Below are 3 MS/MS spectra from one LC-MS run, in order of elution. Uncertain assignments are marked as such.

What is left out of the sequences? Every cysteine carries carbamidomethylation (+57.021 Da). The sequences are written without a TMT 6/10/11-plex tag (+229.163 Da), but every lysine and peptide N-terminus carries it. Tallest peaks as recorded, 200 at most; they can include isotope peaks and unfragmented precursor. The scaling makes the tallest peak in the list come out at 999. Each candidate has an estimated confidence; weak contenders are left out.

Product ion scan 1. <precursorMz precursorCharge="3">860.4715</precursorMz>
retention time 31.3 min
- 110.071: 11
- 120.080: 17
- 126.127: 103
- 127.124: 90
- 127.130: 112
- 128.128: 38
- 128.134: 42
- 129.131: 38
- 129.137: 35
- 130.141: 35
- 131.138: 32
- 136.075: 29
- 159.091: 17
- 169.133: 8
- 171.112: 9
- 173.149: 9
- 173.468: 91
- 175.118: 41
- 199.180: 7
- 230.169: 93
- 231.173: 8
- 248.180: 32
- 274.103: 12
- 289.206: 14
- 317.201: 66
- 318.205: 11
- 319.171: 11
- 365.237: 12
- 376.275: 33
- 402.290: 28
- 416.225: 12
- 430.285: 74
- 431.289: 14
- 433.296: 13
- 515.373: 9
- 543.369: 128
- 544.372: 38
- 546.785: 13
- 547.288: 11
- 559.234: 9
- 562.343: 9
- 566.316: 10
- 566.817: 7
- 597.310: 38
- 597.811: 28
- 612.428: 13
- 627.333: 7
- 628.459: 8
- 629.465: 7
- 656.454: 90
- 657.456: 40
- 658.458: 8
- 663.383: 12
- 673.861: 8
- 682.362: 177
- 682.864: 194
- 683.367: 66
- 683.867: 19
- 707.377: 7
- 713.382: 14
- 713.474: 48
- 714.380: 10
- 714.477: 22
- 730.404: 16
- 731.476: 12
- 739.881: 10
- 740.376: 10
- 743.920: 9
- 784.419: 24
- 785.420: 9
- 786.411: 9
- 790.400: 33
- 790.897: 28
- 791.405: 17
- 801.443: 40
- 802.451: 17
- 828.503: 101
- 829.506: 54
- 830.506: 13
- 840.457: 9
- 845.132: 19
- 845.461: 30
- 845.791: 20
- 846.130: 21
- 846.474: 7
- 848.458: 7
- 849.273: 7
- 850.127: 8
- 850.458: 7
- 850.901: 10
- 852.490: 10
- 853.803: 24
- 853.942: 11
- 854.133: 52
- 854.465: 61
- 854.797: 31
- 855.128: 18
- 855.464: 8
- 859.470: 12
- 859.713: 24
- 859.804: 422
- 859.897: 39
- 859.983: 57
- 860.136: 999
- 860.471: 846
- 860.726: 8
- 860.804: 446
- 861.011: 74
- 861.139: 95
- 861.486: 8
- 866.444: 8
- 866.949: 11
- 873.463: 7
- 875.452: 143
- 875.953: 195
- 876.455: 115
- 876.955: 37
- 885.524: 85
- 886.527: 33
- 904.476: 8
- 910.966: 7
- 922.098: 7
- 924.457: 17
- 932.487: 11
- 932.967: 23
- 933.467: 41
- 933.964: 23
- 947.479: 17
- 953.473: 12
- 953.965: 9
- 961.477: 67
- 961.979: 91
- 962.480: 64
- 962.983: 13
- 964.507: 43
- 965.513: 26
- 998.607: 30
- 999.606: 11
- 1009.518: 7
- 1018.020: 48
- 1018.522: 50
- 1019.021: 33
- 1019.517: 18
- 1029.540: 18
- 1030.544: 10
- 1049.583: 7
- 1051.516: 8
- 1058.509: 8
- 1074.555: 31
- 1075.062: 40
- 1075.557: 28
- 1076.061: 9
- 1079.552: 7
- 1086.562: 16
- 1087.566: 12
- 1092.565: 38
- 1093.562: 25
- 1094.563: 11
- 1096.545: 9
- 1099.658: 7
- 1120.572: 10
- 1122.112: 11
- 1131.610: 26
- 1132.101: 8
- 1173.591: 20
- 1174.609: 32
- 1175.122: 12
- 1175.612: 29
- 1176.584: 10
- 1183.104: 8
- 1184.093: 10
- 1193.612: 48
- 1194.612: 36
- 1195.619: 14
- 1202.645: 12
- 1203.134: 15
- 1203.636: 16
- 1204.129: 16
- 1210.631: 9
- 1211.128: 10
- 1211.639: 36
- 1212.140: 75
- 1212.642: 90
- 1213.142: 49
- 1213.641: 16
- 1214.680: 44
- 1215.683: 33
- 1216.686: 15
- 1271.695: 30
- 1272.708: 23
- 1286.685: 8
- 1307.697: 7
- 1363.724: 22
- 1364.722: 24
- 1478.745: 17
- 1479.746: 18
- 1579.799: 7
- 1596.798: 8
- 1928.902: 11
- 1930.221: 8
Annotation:
- 175.118: y1 +R
- 707.377: y6
- 932.487: y8 +PQ
- 1029.540: y9 +P
- 1086.562: y10 +G
- 1173.591: y11 +S
- 1286.685: y12 +I
- 875.452: y17^2
- 932.967: y18^2 +N[Deamidated]
- 612.428: b4
- 713.474: b5 +T
- 828.503: b6 +N[Deamidated]
- 885.524: b7 +G
- 866.444: y17-18^2
- 866.949: y17-17^2
- 924.457: y18-17^2
- 1131.610: b9-18
- 1202.645: b10-18
- 853.803: precursor-18^3
- 854.133: precursor-17^3
- 859.804: precursor^3
- 274.103: int TN[Deamidated]G
- 120.080: immonium F
- 136.075: immonium Y
- 230.169: tag ion
- 126.127: reporter
- 127.124: reporter
- 127.130: reporter
- 128.128: reporter
- 128.134: reporter
- 129.131: reporter
- 129.137: reporter
- 130.141: reporter
- 131.138: reporter
- 231.173: tag ion iso1
- 714.477: b5 iso1
- 829.506: b6 iso1
- 830.506: b6 iso2
- 854.465: precursor-17^3 iso1
- 854.797: precursor-17^3 iso2
- 855.128: precursor-17^3 iso3
- 860.136: precursor^3 iso1
- 860.471: precursor^3 iso2
- 860.804: precursor^3 iso3
- 875.953: y17^2 iso1
- 876.455: y17^2 iso2
- 876.955: y17^2 iso3
- 886.527: b7 iso1
- 933.467: y18^2 iso1
- 933.964: y18^2 iso2
- 1030.544: y9 iso1
- 1087.566: y10 iso1
Sequence: VVLATN[Deamidated]GYTAAISGPPQSLFQGR selected as M+2
Certainty: 0.40

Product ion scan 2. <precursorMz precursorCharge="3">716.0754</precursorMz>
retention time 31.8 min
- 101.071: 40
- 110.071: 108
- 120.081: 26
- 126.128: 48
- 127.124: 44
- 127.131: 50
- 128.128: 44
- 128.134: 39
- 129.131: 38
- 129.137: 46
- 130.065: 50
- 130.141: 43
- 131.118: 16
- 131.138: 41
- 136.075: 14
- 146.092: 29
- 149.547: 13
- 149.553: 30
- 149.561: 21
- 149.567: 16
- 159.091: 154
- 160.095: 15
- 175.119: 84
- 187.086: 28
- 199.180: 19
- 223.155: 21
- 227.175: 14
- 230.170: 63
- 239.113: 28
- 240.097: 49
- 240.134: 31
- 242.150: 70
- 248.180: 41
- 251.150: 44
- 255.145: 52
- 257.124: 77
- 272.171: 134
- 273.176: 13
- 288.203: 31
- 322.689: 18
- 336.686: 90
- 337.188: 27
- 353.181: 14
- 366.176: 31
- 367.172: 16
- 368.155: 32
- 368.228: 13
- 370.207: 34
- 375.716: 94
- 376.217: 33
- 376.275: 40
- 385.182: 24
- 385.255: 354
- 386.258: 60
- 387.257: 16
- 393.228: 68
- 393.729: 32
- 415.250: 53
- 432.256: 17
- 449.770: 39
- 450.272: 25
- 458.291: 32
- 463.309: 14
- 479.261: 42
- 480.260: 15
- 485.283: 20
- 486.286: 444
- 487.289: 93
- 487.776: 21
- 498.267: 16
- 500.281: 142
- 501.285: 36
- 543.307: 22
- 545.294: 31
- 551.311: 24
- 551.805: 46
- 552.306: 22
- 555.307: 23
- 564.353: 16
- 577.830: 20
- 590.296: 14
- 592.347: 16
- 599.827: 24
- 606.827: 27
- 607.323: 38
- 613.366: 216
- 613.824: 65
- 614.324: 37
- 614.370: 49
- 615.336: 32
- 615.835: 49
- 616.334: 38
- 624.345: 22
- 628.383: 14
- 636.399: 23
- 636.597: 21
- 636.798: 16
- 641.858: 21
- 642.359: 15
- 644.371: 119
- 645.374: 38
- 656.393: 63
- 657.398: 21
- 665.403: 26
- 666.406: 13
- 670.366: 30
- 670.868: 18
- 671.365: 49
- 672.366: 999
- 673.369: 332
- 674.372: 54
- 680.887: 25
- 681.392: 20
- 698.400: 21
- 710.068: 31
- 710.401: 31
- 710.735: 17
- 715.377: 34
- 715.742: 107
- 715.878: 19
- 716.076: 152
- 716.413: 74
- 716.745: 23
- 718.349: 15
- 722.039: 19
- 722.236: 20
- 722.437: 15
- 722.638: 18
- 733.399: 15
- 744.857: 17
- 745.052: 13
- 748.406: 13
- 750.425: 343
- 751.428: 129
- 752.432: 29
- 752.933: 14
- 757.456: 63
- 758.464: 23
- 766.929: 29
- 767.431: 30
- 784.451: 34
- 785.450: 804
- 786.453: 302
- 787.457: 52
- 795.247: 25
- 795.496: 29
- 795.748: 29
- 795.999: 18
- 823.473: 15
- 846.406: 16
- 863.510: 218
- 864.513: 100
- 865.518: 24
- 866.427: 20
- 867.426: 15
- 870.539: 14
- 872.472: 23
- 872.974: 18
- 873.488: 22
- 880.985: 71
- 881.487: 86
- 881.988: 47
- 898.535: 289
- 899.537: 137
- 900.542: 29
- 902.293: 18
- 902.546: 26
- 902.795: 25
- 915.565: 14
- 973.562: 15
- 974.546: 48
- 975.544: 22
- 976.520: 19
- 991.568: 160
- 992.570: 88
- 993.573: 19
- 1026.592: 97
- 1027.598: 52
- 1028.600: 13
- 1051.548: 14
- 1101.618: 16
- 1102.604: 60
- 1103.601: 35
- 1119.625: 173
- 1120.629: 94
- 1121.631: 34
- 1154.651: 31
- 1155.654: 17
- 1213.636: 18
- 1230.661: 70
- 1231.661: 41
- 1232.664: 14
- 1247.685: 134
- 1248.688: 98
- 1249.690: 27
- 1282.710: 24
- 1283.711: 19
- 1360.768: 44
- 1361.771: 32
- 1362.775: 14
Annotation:
- 175.119: y1 +R
- 272.171: y2 +P
- 385.255: y3 +L
- 500.281: y4 +D
- 613.366: y5 +L
- 750.425: y6 +H
- 375.716: y6^2
- 863.510: y7 +L
- 432.256: y7^2
- 991.568: y8 +Q
- 1119.625: y9 +Q
- 1247.685: y10 +Q
- 624.345: y10^2
- 1360.768: y11 +I
- 680.887: y11^2
- 415.250: b3 +GGA
- 486.286: b4 +A
- 672.366: b5 +W
- 785.450: b6 +I
- 898.535: b7 +I
- 1026.592: b8 +Q
- 1154.651: b9 +Q
- 1282.710: b10 +Q
- 766.929: b12^2 +LH
- 823.473: b13^2 +L
- 880.985: b14^2 +D
- 255.145: y2-17
- 368.228: y3-17
- 733.399: y6-17
- 973.562: y8-18
- 974.546: y8-17
- 487.776: y8-17^2
- 1101.618: y9-18
- 1102.604: y9-17
- 551.311: y9-18^2
- 551.805: y9-17^2
- 1230.661: y10-17
- 615.336: y10-18^2
- 615.835: y10-17^2
- 872.472: b14-17^2
- 458.291: a4
- 644.371: a5
- 757.456: a6
- 870.539: a7
- 710.068: precursor-17^3
- 715.742: precursor^3
- 199.180: int II-28
- 223.155: int LH-28
- 227.175: int II
- 242.150: int IQ
- 251.150: int LH
- 257.124: int QQ
- 366.176: int HLD
- 370.207: int IQQ
- 385.182: int QQQ
- 479.261: int LHLD
- 498.267: int IQQQ
- 101.071: immonium Q
- 110.071: immonium H
- 159.091: immonium W
- 230.170: tag ion
- 126.128: reporter
- 127.124: reporter
- 127.131: reporter
- 128.128: reporter
- 128.134: reporter
- 129.131: reporter
- 129.137: reporter
- 130.141: reporter
- 131.138: reporter
- 160.095: immonium W iso1
- 273.176: y2 iso1
- 376.217: y6^2 iso1
- 386.258: y3 iso1
- 387.257: y3 iso2
- 480.260: int LHLD iso1
- 487.289: b4 iso1
- 501.285: y4 iso1
- 552.306: y9-17^2 iso1
- 614.370: y5 iso1
- 616.334: y10-17^2 iso1
- 645.374: a5 iso1
- 673.369: b5 iso1
- 674.372: b5 iso2
- 681.392: y11^2 iso1
- 710.401: precursor-17^3 iso1
- 710.735: precursor-17^3 iso2
- 716.076: precursor^3 iso1
- 716.413: precursor^3 iso2
- 716.745: precursor^3 iso3
- 751.428: y6 iso1
- 752.432: y6 iso2
- 758.464: a6 iso1
- 767.431: b12^2 iso1
- 786.453: b6 iso1
- 787.457: b6 iso2
- 864.513: y7 iso1
- 865.518: y7 iso2
- 872.974: b14-17^2 iso1
- 881.487: b14^2 iso1
- 881.988: b14^2 iso2
- 899.537: b7 iso1
- 900.542: b7 iso2
- 975.544: y8-17 iso1
- 992.570: y8 iso1
- 993.573: y8 iso2
- 1027.598: b8 iso1
- 1028.600: b8 iso2
- 1103.601: y9-17 iso1
- 1120.629: y9 iso1
- 1121.631: y9 iso2
- 1155.654: b9 iso1
- 1231.661: y10-17 iso1
- 1232.664: y10-17 iso2
- 1248.688: y10 iso1
- 1249.690: y10 iso2
- 1283.711: b10 iso1
- 1361.771: y11 iso1
- 1362.775: y11 iso2
Sequence: GGAAWIIQQQLHLDLPR selected as M+1
Certainty: 0.99
Modifications: only the fixed ones; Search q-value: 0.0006

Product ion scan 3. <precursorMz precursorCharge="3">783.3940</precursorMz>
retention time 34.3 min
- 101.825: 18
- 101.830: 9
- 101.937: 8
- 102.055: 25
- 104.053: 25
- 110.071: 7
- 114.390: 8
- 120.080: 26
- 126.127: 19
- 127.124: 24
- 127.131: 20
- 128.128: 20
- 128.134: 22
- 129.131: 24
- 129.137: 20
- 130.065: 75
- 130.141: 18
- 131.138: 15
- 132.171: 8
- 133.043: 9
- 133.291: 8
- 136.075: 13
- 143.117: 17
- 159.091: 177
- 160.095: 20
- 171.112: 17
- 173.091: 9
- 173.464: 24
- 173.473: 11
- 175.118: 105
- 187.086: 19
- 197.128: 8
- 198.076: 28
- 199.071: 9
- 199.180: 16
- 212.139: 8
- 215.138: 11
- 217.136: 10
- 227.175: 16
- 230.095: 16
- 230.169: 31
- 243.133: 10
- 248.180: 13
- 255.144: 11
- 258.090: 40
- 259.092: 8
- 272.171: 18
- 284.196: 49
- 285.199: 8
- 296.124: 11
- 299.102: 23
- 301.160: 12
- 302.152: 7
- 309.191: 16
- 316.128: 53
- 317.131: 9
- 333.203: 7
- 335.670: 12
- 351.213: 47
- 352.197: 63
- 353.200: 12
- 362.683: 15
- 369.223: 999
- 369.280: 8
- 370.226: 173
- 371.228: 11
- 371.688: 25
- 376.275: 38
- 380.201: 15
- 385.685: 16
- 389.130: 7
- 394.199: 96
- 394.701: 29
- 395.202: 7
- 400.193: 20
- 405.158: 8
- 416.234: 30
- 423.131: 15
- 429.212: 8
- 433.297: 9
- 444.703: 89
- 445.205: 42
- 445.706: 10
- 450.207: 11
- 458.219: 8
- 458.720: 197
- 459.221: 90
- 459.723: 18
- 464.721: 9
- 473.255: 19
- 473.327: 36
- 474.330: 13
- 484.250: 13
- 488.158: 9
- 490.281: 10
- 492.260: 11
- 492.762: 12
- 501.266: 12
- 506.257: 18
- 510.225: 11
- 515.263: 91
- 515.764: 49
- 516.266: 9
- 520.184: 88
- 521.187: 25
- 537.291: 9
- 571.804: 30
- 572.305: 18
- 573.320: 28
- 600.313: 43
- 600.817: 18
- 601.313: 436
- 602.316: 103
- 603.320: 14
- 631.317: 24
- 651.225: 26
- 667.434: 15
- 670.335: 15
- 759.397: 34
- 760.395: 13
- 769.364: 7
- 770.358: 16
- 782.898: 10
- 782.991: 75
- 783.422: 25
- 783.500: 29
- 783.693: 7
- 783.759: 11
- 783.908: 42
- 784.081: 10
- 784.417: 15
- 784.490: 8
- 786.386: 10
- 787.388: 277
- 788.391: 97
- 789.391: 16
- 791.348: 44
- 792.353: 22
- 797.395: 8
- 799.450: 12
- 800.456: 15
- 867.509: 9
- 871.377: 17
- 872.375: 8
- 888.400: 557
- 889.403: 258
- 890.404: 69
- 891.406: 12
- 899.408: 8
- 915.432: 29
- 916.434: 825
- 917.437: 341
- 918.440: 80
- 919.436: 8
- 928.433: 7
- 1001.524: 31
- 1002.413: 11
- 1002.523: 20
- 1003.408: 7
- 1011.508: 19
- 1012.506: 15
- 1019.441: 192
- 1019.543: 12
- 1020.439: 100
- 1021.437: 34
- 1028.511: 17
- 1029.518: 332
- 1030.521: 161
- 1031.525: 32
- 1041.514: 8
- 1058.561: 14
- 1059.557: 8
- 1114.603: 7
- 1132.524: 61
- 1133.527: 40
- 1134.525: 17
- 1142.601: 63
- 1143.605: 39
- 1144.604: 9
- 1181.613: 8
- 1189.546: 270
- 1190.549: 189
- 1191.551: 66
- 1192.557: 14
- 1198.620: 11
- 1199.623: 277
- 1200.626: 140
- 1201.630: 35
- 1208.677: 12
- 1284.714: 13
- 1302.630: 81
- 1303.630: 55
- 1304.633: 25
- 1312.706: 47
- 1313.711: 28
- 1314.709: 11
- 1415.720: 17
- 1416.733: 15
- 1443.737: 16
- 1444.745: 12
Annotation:
- 175.118: y1 +R
- 272.171: y2 +P
- 369.223: y3 +P
- 484.250: y4 +D
- 631.317: y5 +F
- 791.348: y6 +C
- 888.400: y7 +P
- 444.703: y7^2
- 416.234: b2 +GE
- 473.255: b3 +G
- 601.313: b4 +Q
- 787.388: b5 +W
- 916.434: b6 +E
- 1029.518: b7 +I
- 1142.601: b8 +L
- 1199.623: b9 +G
- 1312.706: b10 +I
- 255.144: y2-17
- 351.213: y3-18
- 352.197: y3-17
- 871.377: y7-17
- 770.358: b5-17
- 899.408: b6-17
- 1011.508: b7-18
- 1181.613: b9-18
- 573.320: a4
- 759.397: a5
- 1001.524: a7
- 1114.603: a8
- 1284.714: a10
- 143.117: int LG-28
- 171.112: int LG
- 199.180: int IL-28
- 215.138: int EI-28
- 227.175: int IL
- 230.095: int PC-28
- 243.133: int EI
- 258.090: int PC
- 284.196: int ILG
- 316.128: int WE
- 405.158: int PCF
- 423.131: int CFD
- 429.212: int WEI
- 520.184: int PCFD
- 102.055: immonium E
- 104.053: immonium M
- 120.080: immonium F
- 133.043: immonium C(cam)
- 159.091: immonium W
- 230.169: tag ion
- 126.127: reporter
- 127.124: reporter
- 127.131: reporter
- 128.128: reporter
- 128.134: reporter
- 129.131: reporter
- 129.137: reporter
- 130.141: reporter
- 131.138: reporter
- 160.095: immonium W iso1
- 259.092: int PC iso1
- 285.199: int ILG iso1
- 317.131: int WE iso1
- 353.200: y3-17 iso1
- 370.226: y3 iso1
- 371.228: y3 iso2
- 445.205: y7^2 iso1
- 445.706: y7^2 iso2
- 521.187: int PCFD iso1
- 602.316: b4 iso1
- 603.320: b4 iso2
- 760.395: a5 iso1
- 788.391: b5 iso1
- 789.391: b5 iso2
- 792.353: y6 iso1
- 872.375: y7-17 iso1
- 889.403: y7 iso1
- 890.404: y7 iso2
- 891.406: y7 iso3
- 917.437: b6 iso1
- 918.440: b6 iso2
- 919.436: b6 iso3
- 1002.523: a7 iso1
- 1012.506: b7-18 iso1
- 1030.521: b7 iso1
- 1031.525: b7 iso2
- 1143.605: b8 iso1
- 1144.604: b8 iso2
- 1200.626: b9 iso1
- 1201.630: b9 iso2
- 1313.711: b10 iso1
- 1314.709: b10 iso2
Sequence: GEGQWEILGIM[Oxidation]PCFDPPR selected as M+1
Certainty: 0.90
Modifications: oxidation on M11; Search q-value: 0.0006

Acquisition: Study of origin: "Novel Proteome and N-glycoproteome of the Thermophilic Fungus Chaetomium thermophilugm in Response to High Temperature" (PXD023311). Sample organism: Thermochaetoides thermophila. Sample conditions: strain: CGMCC 3.17990; material: mycelium; medium: CCM medium; time: 3 days growth; temperature: 30, 50 and 55 °C mixed in one TMT set; fraction: 6. The protease here was trypsin. Mass spectrometer Q Exactive Plus, fragmentation HCD.